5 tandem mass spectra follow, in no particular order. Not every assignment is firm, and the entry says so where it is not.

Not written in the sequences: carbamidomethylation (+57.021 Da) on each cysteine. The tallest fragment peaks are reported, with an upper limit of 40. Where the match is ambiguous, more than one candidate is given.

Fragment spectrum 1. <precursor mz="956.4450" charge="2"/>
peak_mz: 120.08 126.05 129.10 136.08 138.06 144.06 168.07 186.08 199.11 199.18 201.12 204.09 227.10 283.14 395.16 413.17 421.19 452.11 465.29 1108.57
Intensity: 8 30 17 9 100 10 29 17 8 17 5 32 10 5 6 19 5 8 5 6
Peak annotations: nothing assigned
Rank 1: no reliable match

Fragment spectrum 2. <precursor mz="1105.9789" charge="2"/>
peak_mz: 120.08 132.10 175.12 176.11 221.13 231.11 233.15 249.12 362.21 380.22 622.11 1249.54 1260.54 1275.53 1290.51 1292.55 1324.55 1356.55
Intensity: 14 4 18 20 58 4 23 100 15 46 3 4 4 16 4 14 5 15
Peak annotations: nothing assigned
Rank 1: no confident match

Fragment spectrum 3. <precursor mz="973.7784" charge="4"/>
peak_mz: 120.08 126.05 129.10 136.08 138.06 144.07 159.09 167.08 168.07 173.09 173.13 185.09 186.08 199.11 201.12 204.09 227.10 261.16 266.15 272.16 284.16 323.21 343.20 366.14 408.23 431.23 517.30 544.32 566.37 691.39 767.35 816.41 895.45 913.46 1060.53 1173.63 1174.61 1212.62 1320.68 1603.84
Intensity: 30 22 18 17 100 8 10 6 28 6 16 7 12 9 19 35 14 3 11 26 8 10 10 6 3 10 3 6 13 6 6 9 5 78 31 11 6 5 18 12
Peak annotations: nothing assigned
Rank 1: not identified

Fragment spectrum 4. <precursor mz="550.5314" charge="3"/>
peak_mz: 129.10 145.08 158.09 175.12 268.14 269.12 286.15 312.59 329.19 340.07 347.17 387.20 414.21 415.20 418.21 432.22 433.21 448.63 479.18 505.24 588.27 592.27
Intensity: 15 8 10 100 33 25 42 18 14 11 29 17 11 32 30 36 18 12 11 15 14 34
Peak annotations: nothing assigned
Rank 1: unassigned

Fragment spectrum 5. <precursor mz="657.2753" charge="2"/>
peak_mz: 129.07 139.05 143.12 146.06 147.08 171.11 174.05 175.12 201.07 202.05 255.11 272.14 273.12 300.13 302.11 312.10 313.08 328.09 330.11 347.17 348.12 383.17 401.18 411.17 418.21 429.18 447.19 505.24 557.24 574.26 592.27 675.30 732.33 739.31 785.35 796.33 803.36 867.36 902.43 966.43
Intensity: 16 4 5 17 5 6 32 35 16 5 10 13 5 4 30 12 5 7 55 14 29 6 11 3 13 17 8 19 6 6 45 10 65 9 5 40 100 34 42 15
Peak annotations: nothing assigned
Rank 1: unidentified

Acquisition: The sample analysed here came from Arabidopsis thaliana. Sample details: material: seedlings; time: 10 days growth; medium: liquid half-strength Murashige and Skoog with 1% sucrose; extract: microsomal fraction, anti-GFP immunoprecipitation. The proteins underwent trypsin digestion. Fragment spectra were generated by HCD and measured on Q Exactive HF.